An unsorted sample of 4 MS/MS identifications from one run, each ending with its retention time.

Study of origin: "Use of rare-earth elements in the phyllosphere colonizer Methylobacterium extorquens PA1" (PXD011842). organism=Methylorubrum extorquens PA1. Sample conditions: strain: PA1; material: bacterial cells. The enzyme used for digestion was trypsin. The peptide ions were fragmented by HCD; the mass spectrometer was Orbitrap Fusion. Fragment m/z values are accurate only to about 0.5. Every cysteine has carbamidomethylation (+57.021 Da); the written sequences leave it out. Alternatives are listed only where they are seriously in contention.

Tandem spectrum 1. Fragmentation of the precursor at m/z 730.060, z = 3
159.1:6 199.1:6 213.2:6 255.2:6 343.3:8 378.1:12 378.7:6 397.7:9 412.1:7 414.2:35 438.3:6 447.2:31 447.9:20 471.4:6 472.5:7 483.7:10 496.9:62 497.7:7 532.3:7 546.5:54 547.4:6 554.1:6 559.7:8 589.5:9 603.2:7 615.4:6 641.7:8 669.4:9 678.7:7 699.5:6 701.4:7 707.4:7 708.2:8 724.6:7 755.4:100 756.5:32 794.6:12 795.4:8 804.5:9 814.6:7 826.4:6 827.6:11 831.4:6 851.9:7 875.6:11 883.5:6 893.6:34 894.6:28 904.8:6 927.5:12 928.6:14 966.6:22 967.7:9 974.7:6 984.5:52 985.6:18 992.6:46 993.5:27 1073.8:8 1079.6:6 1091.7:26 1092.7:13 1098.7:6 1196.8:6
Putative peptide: EGPPKGEVVVVIGTAPEDAAPR (confidence 0.99)
Assignments: 159.1 a2, 343.3 y3, 397.7 b8^2+, 414.2 y4, 447.2 b9^2+, 496.9 b10^2+, 546.5 b11^2+, 755.4 y7, 756.5 y7 M+1, 794.6 b8, 795.4 b8 M+1, 826.4 y8, 875.6 b9-18, 893.6 b9, 904.8 y18^2+, 927.5 y9, 984.5 y10, 985.6 y10 M+1, 992.6 b10, 993.5 b10 M+1, 1079.6 y11-18, 1091.7 b11, 1092.7 b11 M+1, 1196.8 y12
Elution time: 56.4 minutes

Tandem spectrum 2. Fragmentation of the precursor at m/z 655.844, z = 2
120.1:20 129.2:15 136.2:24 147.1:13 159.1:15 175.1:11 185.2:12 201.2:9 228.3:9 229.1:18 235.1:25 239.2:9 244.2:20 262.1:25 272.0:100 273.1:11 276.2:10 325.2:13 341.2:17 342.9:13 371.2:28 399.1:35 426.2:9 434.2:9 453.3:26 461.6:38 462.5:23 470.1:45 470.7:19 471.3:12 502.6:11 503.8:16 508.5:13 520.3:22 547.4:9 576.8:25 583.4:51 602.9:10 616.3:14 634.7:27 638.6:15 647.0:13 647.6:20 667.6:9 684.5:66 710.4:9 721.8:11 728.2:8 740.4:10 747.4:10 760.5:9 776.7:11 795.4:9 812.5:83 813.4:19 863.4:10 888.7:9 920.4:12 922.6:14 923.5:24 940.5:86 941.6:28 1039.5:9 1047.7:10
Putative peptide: [Carbamyl]-DLVQQTLAHSR (confidence 0.90)
Assignments: 159.1 b1, 175.1 y1, 244.2 a2 or y2-18, 262.1 y2, 272.0 b2, 371.2 b3, 399.1 y3, 453.3 y4-17, 470.1 y4, 520.3 y9^2+, 583.4 y5, 647.0 p-18^2+, 684.5 y6, 710.4 b6-18, 728.2 b6, 795.4 y7-17, 812.5 y7, 813.4 y7 M+1, 923.5 y8-17, 940.5 y8, 941.6 y8 M+1, 1039.5 y9
Elution time: 57.2 minutes

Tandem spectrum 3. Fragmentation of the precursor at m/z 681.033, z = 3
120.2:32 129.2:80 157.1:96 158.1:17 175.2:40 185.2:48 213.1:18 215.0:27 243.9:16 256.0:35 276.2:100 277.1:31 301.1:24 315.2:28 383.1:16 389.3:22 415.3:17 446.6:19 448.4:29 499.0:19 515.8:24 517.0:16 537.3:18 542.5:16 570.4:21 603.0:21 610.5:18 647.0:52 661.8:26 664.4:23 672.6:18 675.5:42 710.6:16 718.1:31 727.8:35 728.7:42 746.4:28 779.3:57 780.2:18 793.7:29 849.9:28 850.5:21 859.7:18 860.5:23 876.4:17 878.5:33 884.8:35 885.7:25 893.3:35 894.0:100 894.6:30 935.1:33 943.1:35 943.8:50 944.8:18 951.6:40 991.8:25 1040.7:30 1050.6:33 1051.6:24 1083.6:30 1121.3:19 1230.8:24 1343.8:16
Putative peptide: [Carbamyl]-LVSNLQLFSHLANIGDTR (confidence 0.90)
Assignments: 120.2 imm. F, 129.2 a1, 157.1 b1, 175.2 y1, 256.0 b2, 276.2 y2, 315.2 a3, 448.4 y4, 499.0 y9^2+, 542.5 y10^2+, 570.4 b5, 672.6 y12^2+, 675.5 y6, 746.4 y7, 849.9 y15^2+, 859.7 y8, 894.0 y16^2+, 943.1 y17^2+, 1083.6 y10, 1230.8 y11, 1343.8 y12
Elution time: 106.7 minutes

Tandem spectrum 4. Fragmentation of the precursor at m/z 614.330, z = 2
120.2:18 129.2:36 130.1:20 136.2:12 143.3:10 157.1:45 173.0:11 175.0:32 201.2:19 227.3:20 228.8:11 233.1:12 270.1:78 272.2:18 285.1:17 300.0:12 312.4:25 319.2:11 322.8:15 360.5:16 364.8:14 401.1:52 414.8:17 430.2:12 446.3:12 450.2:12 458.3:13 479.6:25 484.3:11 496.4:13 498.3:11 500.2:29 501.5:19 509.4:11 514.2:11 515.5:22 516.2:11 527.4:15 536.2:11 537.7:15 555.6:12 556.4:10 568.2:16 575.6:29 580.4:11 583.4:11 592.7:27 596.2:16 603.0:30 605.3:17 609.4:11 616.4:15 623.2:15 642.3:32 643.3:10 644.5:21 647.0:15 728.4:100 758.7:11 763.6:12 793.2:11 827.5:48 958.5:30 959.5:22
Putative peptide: [Carbamyl]-ILMVLTSHDR (confidence 0.90)
Assignments: 129.2 a1, 157.1 b1, 175.0 y1, 270.1 b2, 364.8 y6^2+, 401.1 b3, 500.2 b4, 514.2 y4, 536.2 y9^2+, 605.3 p-18^2+, 728.4 y6, 827.5 y7, 958.5 y8, 959.5 y8 M+1
Elution time: 92.1 minutes